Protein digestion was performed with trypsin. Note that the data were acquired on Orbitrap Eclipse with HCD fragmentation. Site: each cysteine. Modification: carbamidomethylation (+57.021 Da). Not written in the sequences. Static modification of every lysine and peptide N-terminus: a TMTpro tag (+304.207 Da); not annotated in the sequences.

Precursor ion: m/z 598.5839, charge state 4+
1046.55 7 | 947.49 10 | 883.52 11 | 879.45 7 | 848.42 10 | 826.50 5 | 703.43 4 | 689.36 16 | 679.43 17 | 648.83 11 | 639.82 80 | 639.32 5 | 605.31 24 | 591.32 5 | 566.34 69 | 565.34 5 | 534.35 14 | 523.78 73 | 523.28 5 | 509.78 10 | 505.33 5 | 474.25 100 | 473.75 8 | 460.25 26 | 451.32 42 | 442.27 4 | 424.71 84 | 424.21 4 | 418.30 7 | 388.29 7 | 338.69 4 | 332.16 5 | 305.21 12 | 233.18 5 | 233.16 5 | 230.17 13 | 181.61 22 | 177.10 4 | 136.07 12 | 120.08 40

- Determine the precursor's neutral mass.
  2390.306 Da. Working: subtract the proton mass 1.00728 from the m/z, then multiply by 4.

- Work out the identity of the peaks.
  451.32 y1, 566.34 y2, 679.43 y3, 826.50 y4, 883.52 y5, 442.27 b1, 338.69 b3 2+, 848.42 b5, 424.71 b5 2+, 947.49 b6, 474.25 b6 2+, 1046.55 b7, 523.78 b7 2+, 605.31 b8 2+, 648.83 b9 2+, 639.82 b9-H2O 2+, 689.36 b10-H2O 2+, 120.08 imm(F), 136.07 imm(Y), 305.21 tag ion

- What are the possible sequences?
  HYAGDVVYSVIGFIDK (99%)

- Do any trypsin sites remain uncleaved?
  The peptide contains none.